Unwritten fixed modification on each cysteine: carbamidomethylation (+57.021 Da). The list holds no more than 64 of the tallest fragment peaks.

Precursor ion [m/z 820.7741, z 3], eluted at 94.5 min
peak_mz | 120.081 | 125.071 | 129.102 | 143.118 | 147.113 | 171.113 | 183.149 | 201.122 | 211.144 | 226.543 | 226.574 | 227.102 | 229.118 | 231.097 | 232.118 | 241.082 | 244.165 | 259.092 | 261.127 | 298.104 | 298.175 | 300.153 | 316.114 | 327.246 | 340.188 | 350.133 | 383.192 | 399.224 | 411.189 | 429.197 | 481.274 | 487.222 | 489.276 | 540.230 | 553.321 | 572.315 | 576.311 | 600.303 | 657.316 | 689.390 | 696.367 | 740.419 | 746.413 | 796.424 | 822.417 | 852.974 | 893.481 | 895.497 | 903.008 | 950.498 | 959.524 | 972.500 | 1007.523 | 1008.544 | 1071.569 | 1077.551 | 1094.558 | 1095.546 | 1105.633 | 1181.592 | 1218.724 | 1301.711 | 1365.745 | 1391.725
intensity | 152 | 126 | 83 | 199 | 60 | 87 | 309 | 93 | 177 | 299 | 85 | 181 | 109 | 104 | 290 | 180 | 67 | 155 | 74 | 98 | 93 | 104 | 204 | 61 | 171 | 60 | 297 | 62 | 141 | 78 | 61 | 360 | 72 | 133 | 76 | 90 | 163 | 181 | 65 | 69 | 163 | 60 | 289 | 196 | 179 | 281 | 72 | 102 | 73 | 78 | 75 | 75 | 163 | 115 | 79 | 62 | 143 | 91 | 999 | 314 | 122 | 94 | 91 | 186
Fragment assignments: 147.113 -> y(1) | 796.424 -> y(7) | 895.497 -> y(8) | 1105.633 -> y(10) | 553.321 -> y(10)++ | 1218.724 -> y(11) | 1365.745 -> y(12) | 852.974 -> y(15)++ | 259.092 -> b(2) | 316.114 -> b(3) | 429.197 -> b(4) | 1095.546 -> b(10) | 129.102 -> y(1)-H2O | 241.082 -> b(2)-H2O | 298.104 -> b(3)-H2O | 411.189 -> b(4)-H2O | 540.230 -> b(5)-H2O | 1077.551 -> b(10)-H2O | 231.097 -> a(2) | 300.153 -> int EGI | 340.188 -> int PEI | 399.224 -> int GIEV | 487.222 -> int PEIM[+15.9949] | 600.303 -> int PEIM[+15.9949]I
Candidates: {"EEGIEVVPEIM[+15.9949]IPLVGHVNELK": "99%"}
PTMs: oxidation on M11
Formula: C110H182N26O35S
Error: +0.9 ppm
Bonds covered: 10 of 21
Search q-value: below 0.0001
Protein match: Pyruvate, phosphate dikinase (Ferpe_0884, H9UBV4)
Protein positions: 700-721
Organism: Fervidobacterium pennivorans
Measured neutral mass: 2459.300 Da
Residues whose order the peaks leave open: E5-V7, P8-I10, P13-L14, G16-L21

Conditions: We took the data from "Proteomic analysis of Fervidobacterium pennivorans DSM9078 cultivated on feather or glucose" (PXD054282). Biological source: Fervidobacterium pennivorans DSM 9078. Recorded for this sample: strain: DSM 9078; genome: CP003260. Protease for the digest: trypsin. Data were collected on Orbitrap Exploris 480.